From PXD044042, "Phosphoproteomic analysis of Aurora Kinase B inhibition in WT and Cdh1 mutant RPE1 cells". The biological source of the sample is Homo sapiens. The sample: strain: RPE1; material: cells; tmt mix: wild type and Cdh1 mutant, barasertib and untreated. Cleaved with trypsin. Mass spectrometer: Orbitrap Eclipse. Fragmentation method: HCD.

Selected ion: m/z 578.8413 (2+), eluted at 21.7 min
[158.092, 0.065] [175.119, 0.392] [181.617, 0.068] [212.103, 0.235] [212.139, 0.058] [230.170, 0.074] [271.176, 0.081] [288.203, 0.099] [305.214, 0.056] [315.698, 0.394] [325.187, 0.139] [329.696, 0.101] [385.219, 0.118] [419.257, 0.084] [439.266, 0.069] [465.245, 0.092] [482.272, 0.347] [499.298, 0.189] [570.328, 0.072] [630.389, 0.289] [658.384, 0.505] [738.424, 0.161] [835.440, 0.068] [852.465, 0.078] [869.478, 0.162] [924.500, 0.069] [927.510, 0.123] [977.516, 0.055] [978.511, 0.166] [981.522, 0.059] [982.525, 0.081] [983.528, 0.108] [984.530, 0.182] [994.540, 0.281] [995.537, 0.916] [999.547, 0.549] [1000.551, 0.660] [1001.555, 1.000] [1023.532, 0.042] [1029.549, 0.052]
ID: (tmtpro)-NAS(-h2o)VPNLR
Match probability: 85%
Lower-ranked matches: something else 15%
PTMs: a TMTpro tag on the N-terminus and dehydration on S3; Calculated monoisotopic mass: 1155.6685 Da; Error: -0.4 ppm; Intensity explained: 33%; Backbone bonds with an ion: 4 of 7; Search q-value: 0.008; Protein: Mitochondrial fission regulator 1-like (MTFR1L, Q9H019); Taxon: Homo sapiens; Neutral mass: 1155.668 Da; Order taken from the database: A2-V4, P5-N6
Peak annotations:
  158.092 y1-NH3
  175.119 y1
  271.176 y2-NH3
  288.203 y2
  305.214 tag ion
  325.187 int PNL
  385.219 y3-NH3
  419.257 b1
  482.272 y4-NH3
  499.298 y4
  570.328 p-NH3^2+
  630.389 a4
  658.384 b4
  738.424 y7
  869.478 b6